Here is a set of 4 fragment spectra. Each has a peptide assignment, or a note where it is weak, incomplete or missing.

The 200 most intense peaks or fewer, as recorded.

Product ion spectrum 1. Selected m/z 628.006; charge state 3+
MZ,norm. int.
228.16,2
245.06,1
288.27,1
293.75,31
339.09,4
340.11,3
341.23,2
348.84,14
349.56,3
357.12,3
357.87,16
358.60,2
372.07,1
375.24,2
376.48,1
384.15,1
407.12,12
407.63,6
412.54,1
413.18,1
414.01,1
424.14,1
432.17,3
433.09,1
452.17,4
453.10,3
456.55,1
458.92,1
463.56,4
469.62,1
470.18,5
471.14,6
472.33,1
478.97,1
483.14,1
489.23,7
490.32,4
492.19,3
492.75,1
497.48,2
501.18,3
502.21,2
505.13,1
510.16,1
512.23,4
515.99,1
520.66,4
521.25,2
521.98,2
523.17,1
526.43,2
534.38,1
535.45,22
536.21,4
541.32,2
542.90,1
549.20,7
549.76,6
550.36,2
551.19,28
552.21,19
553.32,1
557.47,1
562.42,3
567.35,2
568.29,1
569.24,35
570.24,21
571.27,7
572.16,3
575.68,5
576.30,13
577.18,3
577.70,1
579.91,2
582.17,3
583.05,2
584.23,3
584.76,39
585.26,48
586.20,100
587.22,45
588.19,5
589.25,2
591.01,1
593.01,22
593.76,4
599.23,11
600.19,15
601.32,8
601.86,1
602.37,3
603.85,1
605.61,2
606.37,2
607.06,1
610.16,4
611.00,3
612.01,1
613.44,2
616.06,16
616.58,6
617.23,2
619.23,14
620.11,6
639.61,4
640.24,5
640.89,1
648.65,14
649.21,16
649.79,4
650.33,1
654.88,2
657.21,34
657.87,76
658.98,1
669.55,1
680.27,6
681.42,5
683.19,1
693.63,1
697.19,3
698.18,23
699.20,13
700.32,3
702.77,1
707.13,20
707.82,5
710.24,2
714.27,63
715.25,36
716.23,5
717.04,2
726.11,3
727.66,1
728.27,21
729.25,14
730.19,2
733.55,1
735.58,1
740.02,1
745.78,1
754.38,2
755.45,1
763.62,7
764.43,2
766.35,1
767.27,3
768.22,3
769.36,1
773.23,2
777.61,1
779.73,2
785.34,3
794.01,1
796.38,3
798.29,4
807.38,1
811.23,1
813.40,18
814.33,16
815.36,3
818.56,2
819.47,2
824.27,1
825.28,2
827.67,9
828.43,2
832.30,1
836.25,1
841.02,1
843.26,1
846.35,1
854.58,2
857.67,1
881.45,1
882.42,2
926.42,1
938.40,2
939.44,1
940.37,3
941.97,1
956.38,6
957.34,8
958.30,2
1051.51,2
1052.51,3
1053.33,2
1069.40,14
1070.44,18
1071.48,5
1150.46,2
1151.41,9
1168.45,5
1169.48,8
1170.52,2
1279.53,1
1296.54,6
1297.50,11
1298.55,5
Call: DIKLENLMLDKDGHIK (0.45)
Assignments:
- y5-H2O, 551.19
- y5, 569.24
- y10-H2O 2+, 576.30
- y10 2+, 585.26
- b5, 599.23
- b11-H2O 2+, 648.65
- b11 2+, 657.21
- y12 2+, 707.13
- y14 2+, 827.67
- b9, 1070.44
- b9 M+1, 1071.48

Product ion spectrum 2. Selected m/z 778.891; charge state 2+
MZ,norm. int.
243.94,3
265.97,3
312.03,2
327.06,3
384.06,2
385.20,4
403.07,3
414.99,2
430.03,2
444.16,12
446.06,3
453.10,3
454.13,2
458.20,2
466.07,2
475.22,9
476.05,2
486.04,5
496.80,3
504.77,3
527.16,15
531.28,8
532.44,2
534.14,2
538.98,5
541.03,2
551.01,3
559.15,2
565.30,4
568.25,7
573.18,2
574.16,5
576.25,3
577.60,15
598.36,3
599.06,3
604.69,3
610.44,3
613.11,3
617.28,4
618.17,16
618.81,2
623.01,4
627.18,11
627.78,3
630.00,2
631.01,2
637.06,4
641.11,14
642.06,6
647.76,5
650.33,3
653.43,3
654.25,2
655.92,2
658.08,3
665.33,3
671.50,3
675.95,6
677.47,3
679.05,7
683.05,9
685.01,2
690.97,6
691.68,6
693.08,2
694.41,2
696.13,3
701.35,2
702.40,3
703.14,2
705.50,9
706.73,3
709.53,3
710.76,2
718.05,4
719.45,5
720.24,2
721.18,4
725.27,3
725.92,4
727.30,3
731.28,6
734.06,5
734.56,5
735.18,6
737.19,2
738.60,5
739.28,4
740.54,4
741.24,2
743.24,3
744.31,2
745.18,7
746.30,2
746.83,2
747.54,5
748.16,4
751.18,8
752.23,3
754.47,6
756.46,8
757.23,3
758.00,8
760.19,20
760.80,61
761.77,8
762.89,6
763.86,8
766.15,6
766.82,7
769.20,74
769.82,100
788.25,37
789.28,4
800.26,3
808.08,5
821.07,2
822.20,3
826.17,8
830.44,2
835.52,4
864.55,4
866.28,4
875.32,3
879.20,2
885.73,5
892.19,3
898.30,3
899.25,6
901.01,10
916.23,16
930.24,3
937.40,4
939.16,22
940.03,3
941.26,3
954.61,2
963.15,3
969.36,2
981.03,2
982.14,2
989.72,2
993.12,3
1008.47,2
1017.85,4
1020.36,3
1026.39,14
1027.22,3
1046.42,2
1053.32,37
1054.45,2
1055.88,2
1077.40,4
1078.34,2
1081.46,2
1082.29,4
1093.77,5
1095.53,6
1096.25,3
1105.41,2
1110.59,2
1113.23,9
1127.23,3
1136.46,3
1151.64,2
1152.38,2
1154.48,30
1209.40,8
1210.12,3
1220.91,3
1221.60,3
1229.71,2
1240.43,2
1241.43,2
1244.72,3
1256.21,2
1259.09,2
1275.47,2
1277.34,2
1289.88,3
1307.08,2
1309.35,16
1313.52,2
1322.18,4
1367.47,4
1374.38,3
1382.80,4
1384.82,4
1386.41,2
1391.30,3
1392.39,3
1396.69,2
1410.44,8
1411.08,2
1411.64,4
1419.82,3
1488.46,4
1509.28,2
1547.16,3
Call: ACEVTHQGLSSPVTK (0.99)
Calculated monoisotopic mass: 1555.7664 Da
Cleavages seen: 11 of 14
Assignments:
- b4, 403.07
- y4, 444.16
- b5-H2O, 486.04
- y10 2+, 527.16
- y5, 531.28
- y5 M+1, 532.44
- y11 2+, 577.60
- a6, 613.11
- y6, 618.17
- b6-H2O, 623.01
- y12 2+, 627.18
- b6, 641.11
- b6 M+1, 642.06
- y7, 731.28
- b7-H2O, 751.18
- b7, 769.20
- p-H2O 2+, 769.82
- y8, 788.25
- y8 M+1, 789.28
- b8, 826.17
- y9, 916.23
- b9, 939.16
- b9 M+1, 940.03
- b10, 1026.39
- b10 M+1, 1027.22
- y10, 1053.32
- y10 M+1, 1054.45
- b11-NH3, 1096.25
- b11, 1113.23
- y11-H2O, 1136.46
- y11, 1154.48
- b13, 1309.35
- b14, 1410.44

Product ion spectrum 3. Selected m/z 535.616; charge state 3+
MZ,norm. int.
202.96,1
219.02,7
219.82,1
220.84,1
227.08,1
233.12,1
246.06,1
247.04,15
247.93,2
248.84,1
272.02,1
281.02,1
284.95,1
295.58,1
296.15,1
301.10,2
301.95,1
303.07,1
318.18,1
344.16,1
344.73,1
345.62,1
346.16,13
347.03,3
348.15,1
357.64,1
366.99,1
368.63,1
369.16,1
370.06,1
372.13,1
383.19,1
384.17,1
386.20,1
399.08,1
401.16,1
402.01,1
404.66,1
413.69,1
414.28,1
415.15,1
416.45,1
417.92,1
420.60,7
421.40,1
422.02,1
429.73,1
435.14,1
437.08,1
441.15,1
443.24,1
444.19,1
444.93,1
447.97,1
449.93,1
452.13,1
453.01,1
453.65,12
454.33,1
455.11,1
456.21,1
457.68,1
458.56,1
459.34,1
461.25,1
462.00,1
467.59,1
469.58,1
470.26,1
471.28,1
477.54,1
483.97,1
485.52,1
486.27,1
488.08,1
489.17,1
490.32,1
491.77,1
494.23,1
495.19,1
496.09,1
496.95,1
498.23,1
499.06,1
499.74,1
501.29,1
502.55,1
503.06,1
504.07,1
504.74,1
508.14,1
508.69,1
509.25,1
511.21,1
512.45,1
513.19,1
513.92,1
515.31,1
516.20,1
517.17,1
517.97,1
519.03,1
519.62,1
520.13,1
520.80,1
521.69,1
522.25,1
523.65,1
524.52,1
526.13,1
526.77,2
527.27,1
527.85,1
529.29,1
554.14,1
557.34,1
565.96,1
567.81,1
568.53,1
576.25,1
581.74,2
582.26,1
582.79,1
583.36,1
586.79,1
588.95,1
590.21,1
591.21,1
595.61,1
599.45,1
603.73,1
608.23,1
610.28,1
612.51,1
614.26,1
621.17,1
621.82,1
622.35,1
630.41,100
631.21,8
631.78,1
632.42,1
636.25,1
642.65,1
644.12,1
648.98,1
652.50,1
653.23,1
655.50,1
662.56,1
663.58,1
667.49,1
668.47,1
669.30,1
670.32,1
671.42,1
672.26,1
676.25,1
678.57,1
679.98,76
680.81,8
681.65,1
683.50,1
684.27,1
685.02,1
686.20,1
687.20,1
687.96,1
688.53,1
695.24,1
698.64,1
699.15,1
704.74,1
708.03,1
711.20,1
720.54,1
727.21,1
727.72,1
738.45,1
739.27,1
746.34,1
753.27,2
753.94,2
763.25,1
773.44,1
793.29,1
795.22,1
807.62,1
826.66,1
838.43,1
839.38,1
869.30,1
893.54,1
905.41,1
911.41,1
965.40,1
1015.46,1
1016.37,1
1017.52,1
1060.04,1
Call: VFVPPRDGFFGNPR (0.90)
Calculated monoisotopic mass: 1603.8259 Da
Cleavages seen: 2 of 13
Assignments:
- a2, 219.02
- b2, 247.04
- b3, 346.16
- y11 3+, 420.60
- y12 3+, 453.65
- y11 2+, 630.41
- y12 2+, 679.98

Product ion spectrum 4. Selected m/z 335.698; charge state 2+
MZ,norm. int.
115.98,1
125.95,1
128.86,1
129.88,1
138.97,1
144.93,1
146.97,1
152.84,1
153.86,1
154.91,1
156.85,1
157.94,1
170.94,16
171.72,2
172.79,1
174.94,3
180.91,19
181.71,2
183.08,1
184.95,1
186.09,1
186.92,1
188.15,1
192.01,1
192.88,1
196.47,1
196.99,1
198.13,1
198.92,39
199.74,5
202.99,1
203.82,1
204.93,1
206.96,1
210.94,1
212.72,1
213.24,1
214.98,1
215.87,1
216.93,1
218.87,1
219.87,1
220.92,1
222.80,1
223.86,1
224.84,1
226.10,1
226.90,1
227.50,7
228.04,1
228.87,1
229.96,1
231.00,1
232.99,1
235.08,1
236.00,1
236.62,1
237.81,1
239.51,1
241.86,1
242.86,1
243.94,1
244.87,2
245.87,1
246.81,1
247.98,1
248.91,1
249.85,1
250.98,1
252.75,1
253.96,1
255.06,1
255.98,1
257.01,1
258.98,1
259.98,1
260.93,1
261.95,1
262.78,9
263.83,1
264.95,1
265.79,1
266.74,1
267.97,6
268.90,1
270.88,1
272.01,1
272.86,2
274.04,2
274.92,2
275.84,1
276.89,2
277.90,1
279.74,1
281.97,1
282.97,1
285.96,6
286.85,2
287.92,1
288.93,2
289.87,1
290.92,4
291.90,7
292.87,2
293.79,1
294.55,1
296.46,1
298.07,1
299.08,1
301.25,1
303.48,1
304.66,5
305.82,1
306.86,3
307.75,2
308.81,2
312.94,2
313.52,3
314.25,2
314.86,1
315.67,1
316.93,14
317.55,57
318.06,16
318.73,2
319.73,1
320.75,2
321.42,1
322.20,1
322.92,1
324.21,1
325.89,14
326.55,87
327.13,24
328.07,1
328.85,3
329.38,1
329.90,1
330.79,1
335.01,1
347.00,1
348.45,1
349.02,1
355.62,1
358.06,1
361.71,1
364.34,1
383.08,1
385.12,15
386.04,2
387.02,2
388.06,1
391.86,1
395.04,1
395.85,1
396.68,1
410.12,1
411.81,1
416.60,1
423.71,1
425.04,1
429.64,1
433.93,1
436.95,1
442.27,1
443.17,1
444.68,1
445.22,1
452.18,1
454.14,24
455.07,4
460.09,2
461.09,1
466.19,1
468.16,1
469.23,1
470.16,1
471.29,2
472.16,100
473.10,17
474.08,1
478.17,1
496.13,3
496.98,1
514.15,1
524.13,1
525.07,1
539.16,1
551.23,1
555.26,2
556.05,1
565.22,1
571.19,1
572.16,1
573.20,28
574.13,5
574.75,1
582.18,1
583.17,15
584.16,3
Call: none found

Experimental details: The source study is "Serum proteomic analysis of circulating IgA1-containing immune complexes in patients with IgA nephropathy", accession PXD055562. This one is from Homo sapiens. Proteins were proteolysed with trypsin. MS instrument: LTQ Orbitrap Velos. Expect fragment mass errors of up to 0.5 m/z.